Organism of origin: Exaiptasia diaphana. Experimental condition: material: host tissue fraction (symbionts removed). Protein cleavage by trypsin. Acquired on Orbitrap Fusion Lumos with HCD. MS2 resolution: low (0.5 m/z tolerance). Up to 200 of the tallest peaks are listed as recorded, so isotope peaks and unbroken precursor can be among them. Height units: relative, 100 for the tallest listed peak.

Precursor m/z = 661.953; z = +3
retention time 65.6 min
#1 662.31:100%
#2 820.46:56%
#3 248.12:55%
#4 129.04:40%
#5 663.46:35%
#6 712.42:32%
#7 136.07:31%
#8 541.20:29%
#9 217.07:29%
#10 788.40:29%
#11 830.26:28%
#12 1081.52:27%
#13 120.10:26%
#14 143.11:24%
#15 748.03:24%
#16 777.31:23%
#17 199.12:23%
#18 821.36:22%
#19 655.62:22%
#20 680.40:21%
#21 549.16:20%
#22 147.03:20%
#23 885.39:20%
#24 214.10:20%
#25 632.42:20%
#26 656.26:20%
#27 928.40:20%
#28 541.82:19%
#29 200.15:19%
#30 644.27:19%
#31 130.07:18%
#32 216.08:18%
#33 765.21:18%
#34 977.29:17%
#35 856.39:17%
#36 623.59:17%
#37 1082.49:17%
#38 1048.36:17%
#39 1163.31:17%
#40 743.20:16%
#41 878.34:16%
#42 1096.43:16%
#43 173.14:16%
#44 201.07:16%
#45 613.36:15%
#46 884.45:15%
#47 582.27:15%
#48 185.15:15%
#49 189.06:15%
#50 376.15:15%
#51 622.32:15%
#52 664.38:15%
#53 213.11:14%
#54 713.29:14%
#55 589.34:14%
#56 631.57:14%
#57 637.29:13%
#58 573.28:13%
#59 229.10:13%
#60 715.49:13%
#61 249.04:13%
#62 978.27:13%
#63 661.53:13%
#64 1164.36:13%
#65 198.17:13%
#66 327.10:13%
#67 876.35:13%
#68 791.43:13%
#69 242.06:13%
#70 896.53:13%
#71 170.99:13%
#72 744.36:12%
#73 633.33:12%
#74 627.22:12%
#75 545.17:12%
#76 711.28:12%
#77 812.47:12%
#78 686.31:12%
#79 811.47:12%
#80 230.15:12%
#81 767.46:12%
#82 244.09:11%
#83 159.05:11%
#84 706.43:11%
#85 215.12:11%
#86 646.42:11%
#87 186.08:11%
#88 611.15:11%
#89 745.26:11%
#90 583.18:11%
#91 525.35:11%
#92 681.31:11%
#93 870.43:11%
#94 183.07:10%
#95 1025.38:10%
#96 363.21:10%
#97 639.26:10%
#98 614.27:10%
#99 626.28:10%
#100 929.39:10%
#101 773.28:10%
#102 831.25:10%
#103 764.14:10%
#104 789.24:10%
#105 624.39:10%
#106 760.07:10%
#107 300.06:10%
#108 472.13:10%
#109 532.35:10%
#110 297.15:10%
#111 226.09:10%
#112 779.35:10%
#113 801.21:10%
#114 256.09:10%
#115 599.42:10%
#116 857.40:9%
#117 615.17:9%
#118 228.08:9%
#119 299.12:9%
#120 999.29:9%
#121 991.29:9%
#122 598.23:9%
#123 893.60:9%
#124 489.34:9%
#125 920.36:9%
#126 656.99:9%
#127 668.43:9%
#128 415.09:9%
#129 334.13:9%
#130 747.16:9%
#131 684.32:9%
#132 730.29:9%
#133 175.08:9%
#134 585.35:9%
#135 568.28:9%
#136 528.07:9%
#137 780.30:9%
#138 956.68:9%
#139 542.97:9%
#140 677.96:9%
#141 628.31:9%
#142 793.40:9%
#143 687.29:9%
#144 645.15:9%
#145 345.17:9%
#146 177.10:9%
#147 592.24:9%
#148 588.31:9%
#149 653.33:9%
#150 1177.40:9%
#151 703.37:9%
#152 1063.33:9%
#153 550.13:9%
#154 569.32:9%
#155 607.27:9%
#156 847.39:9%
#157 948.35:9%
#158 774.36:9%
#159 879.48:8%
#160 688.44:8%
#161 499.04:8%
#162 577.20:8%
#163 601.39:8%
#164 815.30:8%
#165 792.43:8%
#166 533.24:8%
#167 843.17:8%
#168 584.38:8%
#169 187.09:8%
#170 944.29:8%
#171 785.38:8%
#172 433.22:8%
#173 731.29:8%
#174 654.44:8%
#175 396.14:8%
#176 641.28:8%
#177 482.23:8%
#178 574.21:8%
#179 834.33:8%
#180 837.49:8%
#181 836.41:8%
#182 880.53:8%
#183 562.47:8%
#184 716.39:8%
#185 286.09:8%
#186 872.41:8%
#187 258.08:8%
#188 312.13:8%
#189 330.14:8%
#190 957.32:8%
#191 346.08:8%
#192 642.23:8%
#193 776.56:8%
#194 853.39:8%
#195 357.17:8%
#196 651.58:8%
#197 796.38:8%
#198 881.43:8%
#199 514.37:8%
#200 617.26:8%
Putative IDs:
1. AGSESEIM(+15.99)DAFSH(+57.02)WDTK (prob. 0.70)
2. other (prob. 0.30)
Neutral mass: 1982.837 Da
Marked peaks: imm(F) = 120.10, b(2) = 129.04, y(1) = 147.03, imm(W) = 159.05, b(3) = 216.08, y(2) = 248.12, b(4)-H2O = 327.10, b(4) or y(3)-H2O = 345.17, y(3) = 363.21, y(4) = 549.16, y(4) M+1 = 550.13, y(9)++ = 582.27, y(11)++ = 712.42, y(5) = 743.20, y(12)++ = 777.31, b(14)++ or y(13)-H2O++ = 811.47, y(13)++ = 820.46, y(6) = 830.26, y(6) M+1 = 831.25, y(15)++ = 928.40, y(7) = 977.29, y(7) M+1 = 978.27, y(8) = 1048.36